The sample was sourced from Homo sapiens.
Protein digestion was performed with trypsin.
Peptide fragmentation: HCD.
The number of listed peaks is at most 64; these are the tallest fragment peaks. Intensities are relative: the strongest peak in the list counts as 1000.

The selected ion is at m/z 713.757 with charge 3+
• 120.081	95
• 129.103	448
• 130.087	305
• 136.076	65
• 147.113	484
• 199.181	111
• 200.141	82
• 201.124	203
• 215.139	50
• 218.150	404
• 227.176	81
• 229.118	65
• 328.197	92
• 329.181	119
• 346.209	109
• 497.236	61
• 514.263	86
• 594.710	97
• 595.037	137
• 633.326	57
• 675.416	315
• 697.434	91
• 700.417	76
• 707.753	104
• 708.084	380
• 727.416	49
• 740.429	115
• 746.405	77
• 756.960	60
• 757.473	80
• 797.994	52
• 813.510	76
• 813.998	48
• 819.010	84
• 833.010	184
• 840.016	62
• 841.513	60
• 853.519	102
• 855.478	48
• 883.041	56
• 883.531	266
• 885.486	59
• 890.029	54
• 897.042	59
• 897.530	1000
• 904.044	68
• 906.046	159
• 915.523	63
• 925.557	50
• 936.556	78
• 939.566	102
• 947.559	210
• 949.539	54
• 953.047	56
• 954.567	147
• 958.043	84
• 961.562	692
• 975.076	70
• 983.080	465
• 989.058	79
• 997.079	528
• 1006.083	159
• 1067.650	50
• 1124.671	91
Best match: DLERILLTLGIRLSAEQAK
Probability correct: 99%
Elemental formula: C94H167N27O29
Explained intensity: 74%
Organism: Homo sapiens
Observed mass: 2138.249 Da
Residues whose order the peaks leave open: E3-R4, I11-R12, S14-A15
Labelled peaks: 129.103 -> y1-H2O, 130.087 -> y1-NH3, 147.113 -> y1, 199.181 -> internal IL-CO, 200.141 -> y2-H2O, 201.124 -> a2, 215.139 -> internal LT, 218.150 -> y2, 227.176 -> internal IL, 229.118 -> b2, 328.197 -> y3-H2O, 329.181 -> y3-NH3, 346.209 -> y3, 497.236 -> b4-NH3, 514.263 -> b4, 633.326 -> y6, 675.416 -> y18+++, 697.434 -> b12++, 700.417 -> y13++, 707.753 -> precursor-H2O+++, 708.084 -> precursor-NH3+++, 740.429 -> b6, 746.405 -> y7, 756.960 -> y14++, 813.510 -> y15++, 833.010 -> b15++, 853.519 -> b7, 883.041 -> y16-NH3++, 885.486 -> y8-NH3, 897.530 -> b16++, 936.556 -> b8-H2O, 947.559 -> y17-NH3++, 953.047 -> b17-NH3++, 954.567 -> b8, 961.562 -> b17++, 997.079 -> b18++, 1067.650 -> b9, 1124.671 -> b10